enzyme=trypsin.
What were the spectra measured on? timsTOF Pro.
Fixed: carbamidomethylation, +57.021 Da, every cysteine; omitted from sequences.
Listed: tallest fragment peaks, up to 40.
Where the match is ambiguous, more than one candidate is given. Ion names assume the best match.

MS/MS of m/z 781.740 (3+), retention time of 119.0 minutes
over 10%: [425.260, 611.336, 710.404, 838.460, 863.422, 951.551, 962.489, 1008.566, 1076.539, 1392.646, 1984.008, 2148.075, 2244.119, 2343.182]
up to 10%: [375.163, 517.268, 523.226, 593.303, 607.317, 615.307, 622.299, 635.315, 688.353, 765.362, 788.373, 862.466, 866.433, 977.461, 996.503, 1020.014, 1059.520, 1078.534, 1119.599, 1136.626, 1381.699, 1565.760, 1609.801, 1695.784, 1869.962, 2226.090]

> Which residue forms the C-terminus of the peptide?
That is arginine (R).

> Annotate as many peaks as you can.
p 2343.182
y6 838.460
y4 611.336
y8 1008.566
b7 863.422
y5 710.404
y16 1984.008
b8 962.489
y18 2244.119
y3 425.260
b12 1392.646
b9 1076.539
y7 951.551
internal-PYN 375.163
y15 1869.962
y9-NH3 1119.599
y18-H2O 2226.090
y9 1136.626
y13 1609.801
internal-PYNFL 635.315
y11 1381.699

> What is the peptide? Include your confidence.
VPYNFLEVNMQGIQVWHLR [0.99]

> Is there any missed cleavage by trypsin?
Missed cleavages: none.

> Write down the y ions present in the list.
y3, y4, y5, y6, y7, y8, y9, y11, y13, y15, y16 and y18.